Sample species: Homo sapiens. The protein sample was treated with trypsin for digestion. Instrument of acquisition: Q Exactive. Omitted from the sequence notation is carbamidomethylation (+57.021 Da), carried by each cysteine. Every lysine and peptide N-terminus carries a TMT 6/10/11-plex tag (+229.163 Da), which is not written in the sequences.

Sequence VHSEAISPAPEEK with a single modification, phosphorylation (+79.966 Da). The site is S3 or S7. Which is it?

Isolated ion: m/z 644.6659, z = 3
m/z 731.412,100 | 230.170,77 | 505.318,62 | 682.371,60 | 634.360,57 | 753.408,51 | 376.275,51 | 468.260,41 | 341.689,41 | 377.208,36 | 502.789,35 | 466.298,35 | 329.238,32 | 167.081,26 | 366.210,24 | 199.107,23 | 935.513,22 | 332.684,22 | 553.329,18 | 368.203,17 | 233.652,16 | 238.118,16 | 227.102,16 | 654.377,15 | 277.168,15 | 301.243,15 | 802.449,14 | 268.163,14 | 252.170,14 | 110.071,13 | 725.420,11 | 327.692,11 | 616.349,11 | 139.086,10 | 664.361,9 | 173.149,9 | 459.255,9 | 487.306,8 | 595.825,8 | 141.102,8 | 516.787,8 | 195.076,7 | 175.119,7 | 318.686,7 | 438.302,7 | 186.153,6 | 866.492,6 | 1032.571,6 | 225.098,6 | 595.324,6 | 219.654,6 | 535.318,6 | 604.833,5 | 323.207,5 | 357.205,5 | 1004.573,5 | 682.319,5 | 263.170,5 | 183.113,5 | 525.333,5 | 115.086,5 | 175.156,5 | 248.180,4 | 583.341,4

Fits S7, not S3: b4(2+) at 341.689, b5(2+) at 377.208 and b4 at 682.371. The position is S7, as in VHSEAIS[Phospho]PAPEEK.

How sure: 99%
Fragment matches: y4 at 731.412, cleaved tag at 230.170, y2 at 505.318, b4 at 682.371, y3 at 634.360, b5 at 753.408, y1 at 376.275, b7-H3PO4(2+) at 468.260, b4(2+) at 341.689, b5(2+) at 377.208, b2 at 466.298, b1 at 329.238, y4(2+) at 366.210, PE-CO internal at 199.107, b7-H3PO4 at 935.513, b4-H2O(2+) at 332.684, b3 at 553.329, b5-H2O(2+) at 368.203, b2(2+) at 233.652, PE internal at 227.102, a4 at 654.377, b3(2+) at 277.168, a1 at 301.243, y5 at 802.449, b3-H2O(2+) at 268.163, Imm-H at 110.071, y3-H2O at 616.349, b4-H2O at 664.361, y2-H2O at 487.306, b8-H3PO4(2+) at 516.787, a2 at 438.302, b6 at 866.492, b8-H3PO4 at 1032.571, HS internal at 225.098, b3-H2O at 535.318, y4-H2O(2+) at 357.205, a3 at 525.333